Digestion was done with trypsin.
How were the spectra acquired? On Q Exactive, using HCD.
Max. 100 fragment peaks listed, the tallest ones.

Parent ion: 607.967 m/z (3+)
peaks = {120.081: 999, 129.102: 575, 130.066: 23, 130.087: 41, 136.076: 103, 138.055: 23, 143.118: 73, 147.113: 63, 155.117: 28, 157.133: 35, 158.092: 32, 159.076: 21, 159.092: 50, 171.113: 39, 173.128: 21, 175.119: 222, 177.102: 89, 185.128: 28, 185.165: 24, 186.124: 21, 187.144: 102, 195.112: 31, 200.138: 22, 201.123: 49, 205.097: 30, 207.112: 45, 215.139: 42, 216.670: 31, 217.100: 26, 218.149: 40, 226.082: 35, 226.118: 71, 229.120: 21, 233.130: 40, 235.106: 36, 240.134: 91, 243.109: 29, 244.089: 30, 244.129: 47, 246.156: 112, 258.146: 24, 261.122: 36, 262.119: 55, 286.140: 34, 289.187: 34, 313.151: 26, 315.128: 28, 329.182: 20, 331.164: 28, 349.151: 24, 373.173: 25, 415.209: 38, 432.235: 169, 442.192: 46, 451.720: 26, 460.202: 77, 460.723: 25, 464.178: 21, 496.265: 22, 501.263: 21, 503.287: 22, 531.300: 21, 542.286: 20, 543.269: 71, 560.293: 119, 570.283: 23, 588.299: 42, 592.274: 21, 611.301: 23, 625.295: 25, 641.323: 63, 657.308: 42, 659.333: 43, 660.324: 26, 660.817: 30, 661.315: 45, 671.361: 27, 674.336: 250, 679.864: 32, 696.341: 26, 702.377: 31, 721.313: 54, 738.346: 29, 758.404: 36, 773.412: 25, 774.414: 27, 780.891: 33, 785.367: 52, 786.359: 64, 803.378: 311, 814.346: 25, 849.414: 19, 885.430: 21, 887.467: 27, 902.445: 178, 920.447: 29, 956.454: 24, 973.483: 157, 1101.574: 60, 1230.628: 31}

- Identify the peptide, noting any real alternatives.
  1) GGFSDKEKAVENQWAR (0.99)

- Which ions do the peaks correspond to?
  175.119,y1
246.156,y2
432.235,y3
560.293,y4
674.336,y5
803.378,y6
902.445,y7
973.483,y8
1101.574,y9
1230.628,y10
679.864,y11 2+
780.891,y13 2+
262.119,b3
349.151,b4
464.178,b5
592.274,b6
721.313,b7
849.414,b8
920.447,b9
460.723,b9 2+
158.092,y1-NH3
415.209,y3-NH3
543.269,y4-NH3
657.308,y5-NH3
785.367,y6-H2O
786.359,y6-NH3
956.454,y8-NH3
542.286,y9-H2O 2+
143.118,int AV-CO
171.113,int AV
177.102,int GF-CO
200.138,int KA
205.097,int GF
207.112,int FS-CO
235.106,int FS
240.134,int KE-H2O
243.109,int NQ
244.129,int DK
258.146,int KE
329.182,int EKA
373.173,int DKE
460.202,int SDKE
501.263,int DKEK
120.081,imm(F)
159.092,imm(W)

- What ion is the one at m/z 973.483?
  The signal at m/z 973.483 is annotated y8: the last 8 residues (AVENQWAR), charge 1+.